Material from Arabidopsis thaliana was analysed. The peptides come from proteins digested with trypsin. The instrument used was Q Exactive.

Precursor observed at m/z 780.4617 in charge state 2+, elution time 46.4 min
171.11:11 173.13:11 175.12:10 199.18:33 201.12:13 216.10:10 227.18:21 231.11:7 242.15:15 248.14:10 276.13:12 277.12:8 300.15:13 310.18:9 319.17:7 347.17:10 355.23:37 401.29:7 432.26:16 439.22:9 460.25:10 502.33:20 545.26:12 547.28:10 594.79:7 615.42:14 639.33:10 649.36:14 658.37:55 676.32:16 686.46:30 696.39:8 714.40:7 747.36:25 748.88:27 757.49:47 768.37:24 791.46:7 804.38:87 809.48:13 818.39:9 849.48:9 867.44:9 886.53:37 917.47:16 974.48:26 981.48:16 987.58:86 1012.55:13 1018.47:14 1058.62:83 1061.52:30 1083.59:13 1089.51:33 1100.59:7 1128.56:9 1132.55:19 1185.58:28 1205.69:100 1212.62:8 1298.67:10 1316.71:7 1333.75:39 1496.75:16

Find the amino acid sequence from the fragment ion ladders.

The precursor sits at m/z 780.4617 with charge 2+, so the neutral mass is 1558.909 Da.

Reading the y ions from the C-terminus, with water plus a proton (19.018) as the start:
y1 175.12: +156.10 = R
y3 401.29: +226.17 = possibly L/I + L/I
y4 502.33: +101.04 = T
y5 615.42: +113.09 = L/I
y6 686.46: +71.04 = A
y7 757.49: +71.03 = A
y8 886.53: +129.04 = E
y9 987.58: +101.05 = T
y10 1058.62: +71.04 = A
y11 1205.69: +147.07 = F
y12 1333.75: +128.06 = Q
From the last y ion to the whole peptide (MH+): 226.17 = possibly L/I + L/I

b series, N-terminal end first, starting from the mass of a proton (1.007):
b2 227.18: +226.17 = possibly L/I + L/I
b3 355.23: +128.05 = Q

Together the steps give <226.17>QFATEAALT<226.17>R, with each open stretch written as its mass. L = Leu or Ile.

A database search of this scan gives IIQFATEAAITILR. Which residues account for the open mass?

226.17: II, 226.168 by calculation
226.17: IL, 226.168 by calculation
The peptide's calculated mass is 1558.908 Da.

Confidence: 99%
Ions assigned:
mz,ion
1205.69,y11+
987.58,y9+
1058.62,y10+
658.37,y12-H2O++
757.49,y7+
1333.75,y12+
355.23,b3+
886.53,y8+
199.18,a2+
686.46,y6+
227.18,b2+
502.33,y4+
242.15,internal IQ
615.42,y5+
276.13,internal QF
460.25,internal IQFA
175.12,y1+
347.17,internal QFA
248.14,internal QF-CO
401.29,y3+
1316.71,y12-NH3+